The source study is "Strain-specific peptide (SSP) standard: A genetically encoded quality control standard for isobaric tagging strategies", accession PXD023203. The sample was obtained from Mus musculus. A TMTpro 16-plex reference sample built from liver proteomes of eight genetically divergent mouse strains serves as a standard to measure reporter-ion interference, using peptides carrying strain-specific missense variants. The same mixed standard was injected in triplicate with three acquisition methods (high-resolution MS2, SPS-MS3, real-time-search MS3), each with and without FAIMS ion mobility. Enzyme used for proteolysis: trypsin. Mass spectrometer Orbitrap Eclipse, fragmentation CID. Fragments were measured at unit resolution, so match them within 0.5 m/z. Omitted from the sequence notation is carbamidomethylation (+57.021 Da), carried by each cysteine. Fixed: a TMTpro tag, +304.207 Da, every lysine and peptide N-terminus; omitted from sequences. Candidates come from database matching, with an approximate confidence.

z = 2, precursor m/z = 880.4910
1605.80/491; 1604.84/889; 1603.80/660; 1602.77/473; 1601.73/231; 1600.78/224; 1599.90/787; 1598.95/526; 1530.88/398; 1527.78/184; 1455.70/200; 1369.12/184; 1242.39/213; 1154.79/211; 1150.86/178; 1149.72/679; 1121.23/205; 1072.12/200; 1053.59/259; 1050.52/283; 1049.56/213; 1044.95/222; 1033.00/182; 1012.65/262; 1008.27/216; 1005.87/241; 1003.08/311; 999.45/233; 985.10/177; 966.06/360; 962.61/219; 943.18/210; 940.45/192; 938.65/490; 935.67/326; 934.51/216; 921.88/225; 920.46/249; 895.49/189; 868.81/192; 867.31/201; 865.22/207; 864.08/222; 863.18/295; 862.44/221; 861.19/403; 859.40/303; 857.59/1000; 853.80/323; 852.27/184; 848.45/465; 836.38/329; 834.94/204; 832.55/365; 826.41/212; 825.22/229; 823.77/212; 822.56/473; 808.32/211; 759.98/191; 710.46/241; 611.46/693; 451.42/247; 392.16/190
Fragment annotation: y1 at 451.42, y2 at 611.46, y3 at 710.46, y5 at 938.65, y6 at 1053.59, y7 at 1154.79, b5 at 822.56, b7 at 1050.52, b8 at 1149.72, b8 13C at 1150.86
Peptide candidates:
  STLTDS[Formyl]LVCK 0.90
Modified residues: formylation on S6; Theoretical neutral mass: 1758.9683 Da; Mass error: -0.5 ppm; Bond coverage: 6 of 9; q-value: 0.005; Taxon: Mus musculus; Observed mass: 1758.967 Da; Residues whose order the peaks leave open: S1-L3, S6-L7